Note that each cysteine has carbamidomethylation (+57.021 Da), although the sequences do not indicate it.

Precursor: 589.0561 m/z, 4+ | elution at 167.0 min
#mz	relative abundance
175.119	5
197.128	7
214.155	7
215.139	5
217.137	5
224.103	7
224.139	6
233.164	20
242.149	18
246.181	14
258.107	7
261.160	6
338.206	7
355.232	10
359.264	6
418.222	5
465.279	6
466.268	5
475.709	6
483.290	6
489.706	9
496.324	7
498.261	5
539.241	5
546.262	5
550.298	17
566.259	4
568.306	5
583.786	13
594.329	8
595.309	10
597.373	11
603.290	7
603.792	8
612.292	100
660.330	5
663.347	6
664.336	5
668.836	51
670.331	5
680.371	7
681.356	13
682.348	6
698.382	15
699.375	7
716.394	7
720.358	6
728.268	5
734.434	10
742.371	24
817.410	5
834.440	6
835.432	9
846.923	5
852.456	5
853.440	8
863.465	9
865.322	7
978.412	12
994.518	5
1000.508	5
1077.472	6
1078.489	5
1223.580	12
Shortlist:
1. QLIQESK(+43.01)FLGGDMEHTHLVK 0.99
Calculated mass: 2352.1896 Da; Backbone bonds with an ion: 15 of 19; Organism: Homo sapiens; Neutral mass: 2352.195 Da; Residues whose order the peaks leave open: Q1-L2, E5-S6, G11-D12, V19-K20
Peak labels:
ion	m/z
y11++	612.292
y12++	668.836
y13++	742.371
internal FL-CO	233.164
b2	242.149
y2	246.181
y10++	583.786
b6-H2O	681.356
y11	1223.580
y5	597.373
b5-NH3	595.309
y6	734.434
b3	355.232
y7	863.465
b10++	594.329
y11-NH3++	603.792
b7-NH3	853.440
b3-NH3	338.206
y11-H2O++	603.290
b6	699.375
internal QE	258.107
a2	214.155
y4	496.324
y3	359.264
b6-NH3	682.348
b4	483.290
internal FL	261.160
b4-H2O	465.279
b2-H2O	224.139
y12-NH3++	660.330
y8	994.518
b4-NH3	466.268
y9-H2O++	546.262
b7-H2O	852.456
b8-NH3	1000.508

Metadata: Organism of origin: Homo sapiens. The sample: strain: LoVo. Cleaved with trypsin. Which fragmentation method? HCD.